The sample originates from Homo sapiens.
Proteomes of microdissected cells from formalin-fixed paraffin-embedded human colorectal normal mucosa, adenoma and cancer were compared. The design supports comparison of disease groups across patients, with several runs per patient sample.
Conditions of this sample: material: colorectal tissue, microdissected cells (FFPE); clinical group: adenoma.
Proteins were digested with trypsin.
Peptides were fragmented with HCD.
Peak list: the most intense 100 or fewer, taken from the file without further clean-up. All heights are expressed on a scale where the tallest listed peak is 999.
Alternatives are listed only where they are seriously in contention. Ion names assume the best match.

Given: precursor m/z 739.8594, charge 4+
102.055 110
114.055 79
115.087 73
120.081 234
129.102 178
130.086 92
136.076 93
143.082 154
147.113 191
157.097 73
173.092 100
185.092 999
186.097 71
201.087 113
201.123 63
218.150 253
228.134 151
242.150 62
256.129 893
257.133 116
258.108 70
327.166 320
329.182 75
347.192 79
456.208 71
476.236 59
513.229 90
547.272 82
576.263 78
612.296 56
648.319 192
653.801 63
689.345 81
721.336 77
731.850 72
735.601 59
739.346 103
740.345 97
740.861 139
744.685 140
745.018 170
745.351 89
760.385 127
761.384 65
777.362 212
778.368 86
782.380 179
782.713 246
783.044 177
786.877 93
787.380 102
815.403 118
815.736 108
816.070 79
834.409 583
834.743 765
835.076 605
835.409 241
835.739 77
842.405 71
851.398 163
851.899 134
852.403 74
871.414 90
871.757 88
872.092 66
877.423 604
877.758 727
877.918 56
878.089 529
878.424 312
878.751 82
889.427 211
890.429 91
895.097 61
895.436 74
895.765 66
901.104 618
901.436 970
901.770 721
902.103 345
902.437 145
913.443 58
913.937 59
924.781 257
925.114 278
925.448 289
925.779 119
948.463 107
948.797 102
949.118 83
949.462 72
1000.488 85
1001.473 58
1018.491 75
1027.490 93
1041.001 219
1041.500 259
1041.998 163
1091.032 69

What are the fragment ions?
147.11 = y1, 218.15 = y2, 347.19 = y3, 476.24 = y4, 547.27 = y5, 648.32 = y6, 777.36 = y7, 786.88 = y15^2, 851.40 = y16^2, 744.69 = y21^3, 782.38 = y22^3, 815.40 = y23^3, 834.41 = y24^3, 877.42 = y25^3, 901.10 = y26^3, 924.78 = y27^3, 948.46 = y28^3, 114.06 = b1, 185.09 = b2, 256.13 = b3, 327.17 = b4, 456.21 = b5, 513.23 = b6, 612.30 = b7, 1041.00 = b21^2, 129.10 = y1-H2O, 130.09 = y1-NH3, 201.12 = y2-NH3, 329.18 = y3-H2O, 1000.49 = y10-H2O, 1001.47 = y10-NH3, 842.41 = y16-H2O^2, 157.10 = a2, 228.13 = a3, 735.60 = parent-NH3^4, 115.09 = int(AA-CO), 143.08 = int(AA), 173.09 = int(AT), 201.09 = int(AE), 242.15 = int(AAV), 258.11 = int(AEG), 102.06 = imm. E, 186.10 = b2 13C, 257.13 = b3 13C, 745.02 = y21^3 13C, 745.35 = y21^3 13C2, 778.37 = y7 13C, 782.71 = y22^3 13C, 783.04 = y22^3 13C2, 787.38 = y15^2 13C, 815.74 = y23^3 13C, 816.07 = y23^3 13C2, 834.74 = y24^3 13C, 835.08 = y24^3 13C2, 835.41 = y24^3 13C3, 851.90 = y16^2 13C, 852.40 = y16^2 13C2, 877.76 = y25^3 13C, 878.09 = y25^3 13C2, 878.42 = y25^3 13C3, 901.44 = y26^3 13C, 901.77 = y26^3 13C2, 902.10 = y26^3 13C3, 925.11 = y27^3 13C, 925.45 = y27^3 13C2, 925.78 = y27^3 13C3, 948.80 = y28^3 13C, 1041.50 = b21^2 13C, 1042.00 = b21^2 13C2

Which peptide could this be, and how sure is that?
(ac)-AAAAEGVLATRSDEPARDDAAVETAEEAK
Confidence: confident, 99%

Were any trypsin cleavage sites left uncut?
2 found, after R11 and R17.

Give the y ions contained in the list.
y1, y2, y3, y4, y5, y6, y7, y15, y16, y21, y22, y23, y24, y25, y26, y27 and y28.